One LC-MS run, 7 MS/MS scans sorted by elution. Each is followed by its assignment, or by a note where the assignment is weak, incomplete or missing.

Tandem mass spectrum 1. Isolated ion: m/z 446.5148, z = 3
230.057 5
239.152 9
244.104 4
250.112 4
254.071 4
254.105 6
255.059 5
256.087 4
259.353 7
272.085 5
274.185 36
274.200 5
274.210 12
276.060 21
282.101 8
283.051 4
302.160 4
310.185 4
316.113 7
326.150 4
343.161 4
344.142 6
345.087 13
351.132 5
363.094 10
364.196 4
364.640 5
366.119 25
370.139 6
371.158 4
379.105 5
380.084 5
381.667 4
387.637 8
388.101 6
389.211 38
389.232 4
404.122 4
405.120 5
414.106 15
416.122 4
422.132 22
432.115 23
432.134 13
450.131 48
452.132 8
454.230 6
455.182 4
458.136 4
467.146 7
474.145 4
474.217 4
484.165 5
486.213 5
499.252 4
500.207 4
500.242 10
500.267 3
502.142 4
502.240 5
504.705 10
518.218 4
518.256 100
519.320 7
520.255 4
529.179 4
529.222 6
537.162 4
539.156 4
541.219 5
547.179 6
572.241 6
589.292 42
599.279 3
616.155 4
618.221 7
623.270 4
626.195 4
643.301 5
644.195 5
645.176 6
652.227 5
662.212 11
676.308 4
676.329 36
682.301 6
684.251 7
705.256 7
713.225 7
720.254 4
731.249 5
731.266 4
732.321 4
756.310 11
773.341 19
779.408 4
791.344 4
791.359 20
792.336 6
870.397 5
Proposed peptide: C[Carbamidomethyl]DSSPDSAEDVR (confident, 99%)
Fragment assignments: y2 at 274.19; b2 at 276.06; internal AED at 316.11; internal EDV at 344.14; b3-18 at 345.09; b3 at 363.09; internal PDSA at 371.16; y3 at 389.21; a4 at 422.13; b4-18 at 432.12; b4 at 450.13; y4-18 at 500.24; y4 at 518.26; b5-18 at 529.18; b5 at 547.18; y5 at 589.29; b6-18 at 644.20; b6 at 662.21; y6 at 676.33; y7-18 at 773.34; y7 at 791.36; y8-18 at 870.40

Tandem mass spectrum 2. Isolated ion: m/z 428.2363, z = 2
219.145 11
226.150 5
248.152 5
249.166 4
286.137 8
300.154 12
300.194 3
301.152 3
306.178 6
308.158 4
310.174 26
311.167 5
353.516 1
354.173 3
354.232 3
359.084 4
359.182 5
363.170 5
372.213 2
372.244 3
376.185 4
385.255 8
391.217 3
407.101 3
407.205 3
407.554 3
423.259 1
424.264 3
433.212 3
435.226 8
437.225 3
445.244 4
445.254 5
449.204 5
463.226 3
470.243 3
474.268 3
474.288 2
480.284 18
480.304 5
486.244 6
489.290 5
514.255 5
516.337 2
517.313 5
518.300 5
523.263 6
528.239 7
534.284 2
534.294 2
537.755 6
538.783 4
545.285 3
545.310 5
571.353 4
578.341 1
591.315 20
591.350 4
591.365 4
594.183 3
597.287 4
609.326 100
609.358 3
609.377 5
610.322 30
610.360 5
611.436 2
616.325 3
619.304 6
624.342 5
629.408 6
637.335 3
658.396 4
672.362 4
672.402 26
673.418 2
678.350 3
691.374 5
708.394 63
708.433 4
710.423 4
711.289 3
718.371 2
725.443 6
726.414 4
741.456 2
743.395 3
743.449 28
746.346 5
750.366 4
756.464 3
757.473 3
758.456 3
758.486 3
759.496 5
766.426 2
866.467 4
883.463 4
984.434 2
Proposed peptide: FVEGLYK (confident, 99%)
Fragment assignments: internal EGL at 300.15; y2 at 310.17; b3 at 376.19; y3 at 423.26; b4 at 433.21; y4 at 480.28; y5-18 at 591.32; y5 at 609.33; y6-17 at 691.37; y6 at 708.39

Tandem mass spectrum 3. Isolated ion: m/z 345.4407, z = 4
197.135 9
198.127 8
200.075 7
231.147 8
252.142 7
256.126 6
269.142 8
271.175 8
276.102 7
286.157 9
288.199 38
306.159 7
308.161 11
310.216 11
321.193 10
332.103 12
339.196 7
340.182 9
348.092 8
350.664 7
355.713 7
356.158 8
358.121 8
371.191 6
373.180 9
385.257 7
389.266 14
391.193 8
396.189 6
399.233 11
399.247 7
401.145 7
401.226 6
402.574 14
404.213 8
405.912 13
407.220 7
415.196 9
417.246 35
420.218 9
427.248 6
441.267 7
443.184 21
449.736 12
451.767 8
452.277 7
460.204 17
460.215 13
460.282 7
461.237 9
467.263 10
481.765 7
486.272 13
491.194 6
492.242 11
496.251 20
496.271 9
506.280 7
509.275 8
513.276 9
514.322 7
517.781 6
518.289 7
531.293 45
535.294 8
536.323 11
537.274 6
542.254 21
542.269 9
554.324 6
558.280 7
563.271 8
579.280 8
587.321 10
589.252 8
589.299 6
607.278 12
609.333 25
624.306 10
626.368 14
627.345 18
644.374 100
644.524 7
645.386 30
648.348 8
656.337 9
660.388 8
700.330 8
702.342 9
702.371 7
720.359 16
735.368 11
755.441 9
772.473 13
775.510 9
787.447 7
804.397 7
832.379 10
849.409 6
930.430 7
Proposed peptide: KDTDFKLNELR (confident, 99%)
Fragment assignments: y2-17 at 271.18; y2 at 288.20; y3-18 at 399.23; y3 at 417.25; b4-17 at 443.18; y7-17^2 at 451.77; b4 at 460.20; y8-17^2 at 509.28; y4-18 at 513.28; y8^2 at 517.78; y4 at 531.29; b9-18^2 at 537.27; a5 at 579.28; b5-18 at 589.25; b5 at 607.28; y5-18 at 626.37; y5-17 at 627.35; y5 at 644.37; b6 at 735.37; y6-17 at 755.44; y6 at 772.47

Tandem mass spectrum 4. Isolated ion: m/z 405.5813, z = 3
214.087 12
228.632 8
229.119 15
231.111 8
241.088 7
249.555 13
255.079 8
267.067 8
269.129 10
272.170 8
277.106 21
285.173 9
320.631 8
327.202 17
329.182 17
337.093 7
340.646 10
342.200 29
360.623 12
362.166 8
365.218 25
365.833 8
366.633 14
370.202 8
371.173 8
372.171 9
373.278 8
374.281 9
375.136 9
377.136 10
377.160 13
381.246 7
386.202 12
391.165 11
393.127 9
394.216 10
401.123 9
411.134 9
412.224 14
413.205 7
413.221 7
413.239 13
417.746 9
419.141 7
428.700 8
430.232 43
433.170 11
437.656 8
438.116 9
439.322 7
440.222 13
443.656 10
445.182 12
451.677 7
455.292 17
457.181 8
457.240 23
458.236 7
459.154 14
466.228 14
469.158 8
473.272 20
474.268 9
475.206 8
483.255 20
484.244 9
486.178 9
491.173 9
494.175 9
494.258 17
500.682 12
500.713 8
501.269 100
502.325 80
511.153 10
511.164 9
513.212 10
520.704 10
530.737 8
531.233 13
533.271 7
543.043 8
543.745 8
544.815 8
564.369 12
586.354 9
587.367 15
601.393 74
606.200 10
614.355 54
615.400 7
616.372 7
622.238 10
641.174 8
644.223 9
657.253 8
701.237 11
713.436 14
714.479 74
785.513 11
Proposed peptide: ALC[Carbamidomethyl]RLVELLK (leaning, 70%); or none of these (doubtful, 30%)
Fragment assignments: y3 at 373.28; b7-17^2 at 413.22; internal LVEL at 455.29; b4-18 at 483.26; b4 at 501.27; y4 at 502.33; a5 at 586.35; y5 at 601.39; b5 at 614.36; y6 at 714.48

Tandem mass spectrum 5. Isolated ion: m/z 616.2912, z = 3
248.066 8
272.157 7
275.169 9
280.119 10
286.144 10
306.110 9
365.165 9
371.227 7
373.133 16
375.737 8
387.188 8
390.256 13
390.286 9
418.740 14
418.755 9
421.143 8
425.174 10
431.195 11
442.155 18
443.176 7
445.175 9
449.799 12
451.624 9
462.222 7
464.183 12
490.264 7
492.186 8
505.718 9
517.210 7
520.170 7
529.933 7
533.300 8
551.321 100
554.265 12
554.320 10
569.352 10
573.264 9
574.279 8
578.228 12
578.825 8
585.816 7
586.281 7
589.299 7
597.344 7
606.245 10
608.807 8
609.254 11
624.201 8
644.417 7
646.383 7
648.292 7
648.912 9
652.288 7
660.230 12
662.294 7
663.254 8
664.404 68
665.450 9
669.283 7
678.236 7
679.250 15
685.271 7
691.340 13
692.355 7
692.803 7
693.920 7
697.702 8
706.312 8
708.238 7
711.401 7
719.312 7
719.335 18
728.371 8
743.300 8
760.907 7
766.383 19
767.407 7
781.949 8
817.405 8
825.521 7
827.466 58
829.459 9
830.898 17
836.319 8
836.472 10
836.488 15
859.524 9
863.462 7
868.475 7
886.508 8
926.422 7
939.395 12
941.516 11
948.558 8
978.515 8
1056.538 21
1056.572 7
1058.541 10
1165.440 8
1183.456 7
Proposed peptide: GEADAM[Oxidation]SLDGGYIYIAGK (tentative, 50%); or GEADAM[Oxidation]SLDGGYLYIAGK (tentative, 50%)
Fragment assignments (first sequence): y3 at 275.17; internal AM[Oxidation]S at 306.11; y4-17 at 371.23; b4 at 373.13; y5 at 551.32; y16^3 at 554.27; b7-18 at 660.23; y6 at 664.40; b7 at 678.24; y7 at 827.47; y16^2 at 830.90; y9 at 941.52; y10 at 1056.54; b12-18 at 1165.44; b12 at 1183.46

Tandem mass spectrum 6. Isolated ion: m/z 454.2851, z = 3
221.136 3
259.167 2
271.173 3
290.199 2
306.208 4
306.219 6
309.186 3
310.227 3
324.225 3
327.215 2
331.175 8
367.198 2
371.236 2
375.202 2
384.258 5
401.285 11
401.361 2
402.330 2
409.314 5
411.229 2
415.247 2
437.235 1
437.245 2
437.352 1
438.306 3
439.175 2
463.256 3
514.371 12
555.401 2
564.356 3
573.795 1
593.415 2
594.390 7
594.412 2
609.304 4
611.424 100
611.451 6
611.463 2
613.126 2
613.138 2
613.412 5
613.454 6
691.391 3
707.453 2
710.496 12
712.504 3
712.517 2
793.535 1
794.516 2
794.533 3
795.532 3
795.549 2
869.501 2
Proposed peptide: HELSAIVPLIIR (fairly confident, 90%)
Fragment assignments: y2-17 at 271.17; y5^2 at 306.22; y3-17 at 384.26; y3 at 401.29; y4 at 514.37; y5-17 at 594.39; y5 at 611.42; y6 at 710.50

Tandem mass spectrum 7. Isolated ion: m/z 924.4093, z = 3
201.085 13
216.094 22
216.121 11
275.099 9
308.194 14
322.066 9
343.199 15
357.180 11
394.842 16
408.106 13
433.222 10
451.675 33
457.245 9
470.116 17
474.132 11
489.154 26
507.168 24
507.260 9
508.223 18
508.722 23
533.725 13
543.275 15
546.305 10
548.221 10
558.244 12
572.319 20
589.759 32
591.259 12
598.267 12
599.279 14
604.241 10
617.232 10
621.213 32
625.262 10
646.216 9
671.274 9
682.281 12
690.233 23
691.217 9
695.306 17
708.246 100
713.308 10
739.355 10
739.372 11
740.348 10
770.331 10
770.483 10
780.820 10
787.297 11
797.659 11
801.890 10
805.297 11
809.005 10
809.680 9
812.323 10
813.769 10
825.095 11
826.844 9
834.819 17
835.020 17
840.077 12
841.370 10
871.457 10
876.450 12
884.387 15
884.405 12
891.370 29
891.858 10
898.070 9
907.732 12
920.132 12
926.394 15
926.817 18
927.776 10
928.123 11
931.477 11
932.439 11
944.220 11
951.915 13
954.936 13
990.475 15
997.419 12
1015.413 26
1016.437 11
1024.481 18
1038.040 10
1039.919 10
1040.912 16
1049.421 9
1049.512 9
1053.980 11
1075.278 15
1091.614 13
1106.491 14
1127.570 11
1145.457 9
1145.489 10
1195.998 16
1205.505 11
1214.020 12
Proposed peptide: C[Carbamidomethyl]C[Carbamidomethyl]SVNSPPLYC[Carbamidomethyl]NSEIDAEINTLQS (fairly confident, 90%)
Fragment assignments: internal TLQ at 343.20; internal EIN at 357.18; b3 at 408.11; internal NTLQ at 457.25; b4-18 at 489.15; b4 at 507.17; b5 at 621.21; b6-18 at 690.23; b6-17 at 691.22; b6 at 708.25; b7 at 805.30; y9 at 990.48; b9-18 at 997.42

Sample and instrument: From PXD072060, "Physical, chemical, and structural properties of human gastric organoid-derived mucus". Species in the dataset: Homo sapiens and Sus scrofa domesticus. Proteins were digested with trypsin. Source instrument: Bruker Daltonics timsTOF series.